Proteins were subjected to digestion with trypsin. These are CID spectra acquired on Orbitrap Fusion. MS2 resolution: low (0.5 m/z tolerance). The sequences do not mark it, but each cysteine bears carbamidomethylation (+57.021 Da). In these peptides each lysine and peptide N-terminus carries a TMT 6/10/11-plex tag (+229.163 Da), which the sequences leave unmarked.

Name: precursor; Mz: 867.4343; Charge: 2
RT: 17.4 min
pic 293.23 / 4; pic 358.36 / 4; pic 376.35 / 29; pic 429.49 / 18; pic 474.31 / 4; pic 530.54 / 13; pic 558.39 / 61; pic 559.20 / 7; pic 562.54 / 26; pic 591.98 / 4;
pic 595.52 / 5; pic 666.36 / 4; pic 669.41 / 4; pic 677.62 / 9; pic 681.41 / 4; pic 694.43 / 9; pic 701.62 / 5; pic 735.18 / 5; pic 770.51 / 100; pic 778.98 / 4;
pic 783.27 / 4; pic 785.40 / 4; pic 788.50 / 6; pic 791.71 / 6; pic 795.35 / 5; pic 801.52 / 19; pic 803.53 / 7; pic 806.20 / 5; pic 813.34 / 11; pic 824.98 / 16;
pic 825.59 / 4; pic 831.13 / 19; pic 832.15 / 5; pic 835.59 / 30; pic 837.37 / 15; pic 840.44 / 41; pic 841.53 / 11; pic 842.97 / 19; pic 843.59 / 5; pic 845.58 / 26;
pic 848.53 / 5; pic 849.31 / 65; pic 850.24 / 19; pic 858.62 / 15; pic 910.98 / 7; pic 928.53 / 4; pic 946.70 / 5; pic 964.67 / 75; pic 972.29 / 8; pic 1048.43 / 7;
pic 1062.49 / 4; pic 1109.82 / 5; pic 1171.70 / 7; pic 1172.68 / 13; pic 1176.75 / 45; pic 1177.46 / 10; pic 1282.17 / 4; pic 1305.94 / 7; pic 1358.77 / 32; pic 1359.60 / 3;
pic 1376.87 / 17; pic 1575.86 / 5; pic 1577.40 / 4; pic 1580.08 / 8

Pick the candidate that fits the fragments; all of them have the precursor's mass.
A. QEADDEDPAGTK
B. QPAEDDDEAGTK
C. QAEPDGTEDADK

C; QAEPDGTEDADK. How many b and y ions does each candidate match? 8 for A, 7 for B and 15 for C.

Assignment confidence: confident
Peak assignments: 358.36 [b1], 376.35 [y1], 429.49 [b2], 530.54 [a3], 558.39 [b3], 559.20 [b3 13C], 562.54 [y3], 677.62 [y4], 770.51 [b5], 788.50 [y5-H2O], 858.62 [prec-H2O++], 928.53 [b7], 946.70 [y7-H2O], 964.67 [y7], 1172.68 [b9], 1176.75 [y9], 1358.77 [b11], 1359.60 [b11 13C], 1376.87 [y11]